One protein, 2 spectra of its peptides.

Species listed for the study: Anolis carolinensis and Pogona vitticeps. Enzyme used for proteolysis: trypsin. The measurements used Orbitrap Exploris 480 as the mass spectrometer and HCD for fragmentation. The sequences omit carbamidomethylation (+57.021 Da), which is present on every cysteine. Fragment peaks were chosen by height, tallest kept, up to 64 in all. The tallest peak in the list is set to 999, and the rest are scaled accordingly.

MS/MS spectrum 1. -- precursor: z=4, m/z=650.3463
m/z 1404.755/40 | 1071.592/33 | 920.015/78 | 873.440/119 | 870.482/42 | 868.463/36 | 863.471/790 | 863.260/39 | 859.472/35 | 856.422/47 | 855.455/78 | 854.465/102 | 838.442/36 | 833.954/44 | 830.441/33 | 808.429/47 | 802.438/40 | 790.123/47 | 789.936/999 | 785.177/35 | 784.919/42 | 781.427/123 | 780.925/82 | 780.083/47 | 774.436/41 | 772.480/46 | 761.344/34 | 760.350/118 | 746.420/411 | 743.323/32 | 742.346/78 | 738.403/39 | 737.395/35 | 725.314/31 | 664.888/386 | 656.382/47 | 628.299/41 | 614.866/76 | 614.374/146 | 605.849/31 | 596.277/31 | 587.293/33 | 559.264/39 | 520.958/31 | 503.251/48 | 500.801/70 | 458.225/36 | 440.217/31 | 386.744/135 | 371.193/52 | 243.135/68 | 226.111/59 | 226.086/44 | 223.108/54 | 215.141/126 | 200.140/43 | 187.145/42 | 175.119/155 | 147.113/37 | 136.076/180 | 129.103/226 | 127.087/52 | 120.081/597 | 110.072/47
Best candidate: LEQSTSNIFSYTNILDERLAKR [0.99]
Interpreted peaks:
175.119,y1+
772.480,y6+
386.744,y6++
500.801,y8++
664.888,y11++
746.420,y12++
789.936,y13++
863.471,y14++
920.015,y15++
243.135,b2+
371.193,b3+
458.225,b4+
760.350,b7+
873.440,b8+
870.482,y7-NH3+
605.849,y10-NH3++
656.382,y11-NH3++
780.925,y13-H2O++
781.427,y13-NH3++
854.465,y14-H2O++
440.217,b4-H2O+
628.299,b6-H2O+
742.346,b7-H2O+
743.323,b7-NH3+
215.141,a2+
200.140,AK internal
120.081,imm(F)
136.076,imm(Y)

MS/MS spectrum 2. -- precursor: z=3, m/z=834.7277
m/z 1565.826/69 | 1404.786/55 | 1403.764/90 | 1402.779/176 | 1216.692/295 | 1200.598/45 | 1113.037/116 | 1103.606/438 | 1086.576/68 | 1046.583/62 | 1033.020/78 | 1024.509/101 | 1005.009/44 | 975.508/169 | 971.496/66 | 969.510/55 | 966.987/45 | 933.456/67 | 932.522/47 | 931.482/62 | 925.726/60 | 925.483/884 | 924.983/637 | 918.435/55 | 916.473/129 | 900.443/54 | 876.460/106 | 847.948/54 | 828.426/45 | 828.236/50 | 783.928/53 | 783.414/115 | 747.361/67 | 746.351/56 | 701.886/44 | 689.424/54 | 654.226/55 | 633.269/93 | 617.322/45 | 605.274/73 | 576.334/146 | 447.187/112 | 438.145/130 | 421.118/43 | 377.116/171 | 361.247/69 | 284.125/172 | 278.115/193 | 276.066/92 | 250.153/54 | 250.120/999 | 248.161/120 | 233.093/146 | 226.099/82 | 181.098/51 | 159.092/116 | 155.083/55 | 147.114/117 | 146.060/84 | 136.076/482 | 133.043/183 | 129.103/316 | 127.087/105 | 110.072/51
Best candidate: NYCDTPGEYWLGNDKISQLTK [0.99]
Interpreted peaks:
147.114,y1+
248.161,y2+
361.247,y3+
576.334,y5+
689.424,y6+
1046.583,y9+
1103.606,y10+
1216.692,y11+
1402.779,y12+
701.886,y12++
1565.826,y13+
783.414,y13++
847.948,y14++
876.460,y15++
924.983,y16++
975.508,y17++
1033.020,y18++
1113.037,y19++
278.115,b2+
438.145,b3+
654.226,b5+
129.103,y1-H2O+
1086.576,y10-NH3+
916.473,y16-NH3++
966.987,y17-NH3++
1024.509,y18-NH3++
421.118,b3-NH3+
250.120,a2+
127.087,PG-CO internal
155.083,PG internal
276.066,CD internal
284.125,PGE internal
377.116,CDT internal
447.187,PGEY internal
633.269,PGEYW internal
746.351,PGEYWL internal
133.043,imm(C(cam))
136.076,imm(Y)
159.092,imm(W)
925.483,y16++ isotope

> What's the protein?
Fibrinogen beta chain (FGB, A0A6J0SQ15, Pogona vitticeps).

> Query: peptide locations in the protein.
LEQSTSNIFSYTNILDERLAKR (145-166), NYCDTPGEYWLGNDKISQLTK (321-341).

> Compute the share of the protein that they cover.
43/497 residues (9%).